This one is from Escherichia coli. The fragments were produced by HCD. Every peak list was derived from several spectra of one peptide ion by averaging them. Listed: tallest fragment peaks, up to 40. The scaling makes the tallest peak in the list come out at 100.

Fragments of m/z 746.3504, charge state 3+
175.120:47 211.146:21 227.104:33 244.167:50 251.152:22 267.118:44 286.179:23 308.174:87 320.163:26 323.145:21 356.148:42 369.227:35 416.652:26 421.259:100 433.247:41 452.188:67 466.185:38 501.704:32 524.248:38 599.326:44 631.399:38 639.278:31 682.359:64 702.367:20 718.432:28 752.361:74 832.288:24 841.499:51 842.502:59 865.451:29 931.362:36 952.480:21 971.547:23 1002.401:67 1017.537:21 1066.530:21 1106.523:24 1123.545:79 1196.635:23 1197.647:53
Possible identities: {"FGPHEDMMFKDLNLTDAQK": "uncertain"}
Peak identities:
1017.537,y9